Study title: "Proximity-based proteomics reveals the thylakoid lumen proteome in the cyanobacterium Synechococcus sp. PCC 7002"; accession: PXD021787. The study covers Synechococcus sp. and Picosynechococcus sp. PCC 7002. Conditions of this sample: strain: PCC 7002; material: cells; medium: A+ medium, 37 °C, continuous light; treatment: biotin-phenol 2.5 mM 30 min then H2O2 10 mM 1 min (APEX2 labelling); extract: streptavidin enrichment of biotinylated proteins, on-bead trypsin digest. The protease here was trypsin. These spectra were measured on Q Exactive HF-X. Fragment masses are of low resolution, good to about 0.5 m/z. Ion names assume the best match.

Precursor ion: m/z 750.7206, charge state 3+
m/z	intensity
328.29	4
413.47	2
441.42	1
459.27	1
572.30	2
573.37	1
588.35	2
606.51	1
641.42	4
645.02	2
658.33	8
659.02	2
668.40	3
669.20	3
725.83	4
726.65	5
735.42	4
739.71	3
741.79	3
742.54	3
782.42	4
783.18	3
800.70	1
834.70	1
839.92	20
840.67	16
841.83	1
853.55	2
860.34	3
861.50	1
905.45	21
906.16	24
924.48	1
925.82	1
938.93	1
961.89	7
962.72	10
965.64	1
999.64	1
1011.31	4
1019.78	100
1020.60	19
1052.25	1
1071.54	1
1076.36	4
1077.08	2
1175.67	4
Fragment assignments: y17^2 = 1019.78, y15^2 = 905.45, y14^2 = 839.92, y16^2 = 961.89, b13-H2O^2 = 735.42, y18^2 = 1076.36, b3 = 328.29, y12^2 = 725.83, b6-H2O = 669.20, y11^2 = 668.40, b5 = 572.30
Possible identities:
* VLDLMDLDNSQDKFVWAIK (99%)
Chemical formula: C102H160N24O31S | Calculated mass: 2249.1402 Da | Precursor error: -0.1 ppm | Explained intensity: 55% | Cleavages seen: 7 of 18 | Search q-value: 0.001 | Neutral mass: 2249.140 Da | Residues whose order the peaks leave open: D6-L7, N9-K19